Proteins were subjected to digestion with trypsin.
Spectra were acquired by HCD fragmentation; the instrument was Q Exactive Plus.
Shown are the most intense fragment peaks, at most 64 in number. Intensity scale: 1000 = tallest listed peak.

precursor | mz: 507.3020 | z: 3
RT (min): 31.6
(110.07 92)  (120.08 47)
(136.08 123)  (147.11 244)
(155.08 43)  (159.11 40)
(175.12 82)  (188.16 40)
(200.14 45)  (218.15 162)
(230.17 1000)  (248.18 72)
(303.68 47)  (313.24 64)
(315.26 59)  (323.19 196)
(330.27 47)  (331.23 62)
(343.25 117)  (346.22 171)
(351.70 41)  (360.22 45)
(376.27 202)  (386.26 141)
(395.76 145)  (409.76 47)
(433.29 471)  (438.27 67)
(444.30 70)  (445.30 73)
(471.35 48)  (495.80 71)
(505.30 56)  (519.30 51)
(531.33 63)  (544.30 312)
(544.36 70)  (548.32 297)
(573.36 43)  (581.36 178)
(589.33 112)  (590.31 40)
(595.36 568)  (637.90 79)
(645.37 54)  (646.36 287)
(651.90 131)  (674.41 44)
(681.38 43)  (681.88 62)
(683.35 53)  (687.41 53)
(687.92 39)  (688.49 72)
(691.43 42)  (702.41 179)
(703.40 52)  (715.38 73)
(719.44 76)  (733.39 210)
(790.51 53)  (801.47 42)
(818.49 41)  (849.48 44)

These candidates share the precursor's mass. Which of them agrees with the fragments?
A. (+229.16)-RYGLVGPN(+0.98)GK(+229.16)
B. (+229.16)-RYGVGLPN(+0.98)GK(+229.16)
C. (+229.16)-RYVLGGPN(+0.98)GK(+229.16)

Candidate A, (+229.16)-RYGLVGPN(+0.98)GK(+229.16). Matched b and y ions stand at 12 for A, 8 for B and 10 for C.

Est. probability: 99%
Peak annotations:
230.17,intact tag
433.29,y2
544.30,b8(2+)
548.32,y3
376.27,y1
323.19,y4(2+)
136.08,imm(Y)
589.33,b3-NH3
719.44,b4
438.27,b6(2+)
645.37,y4
409.76,b5(2+)
303.68,b3(2+)
360.22,b4(2+)
351.70,y5(2+)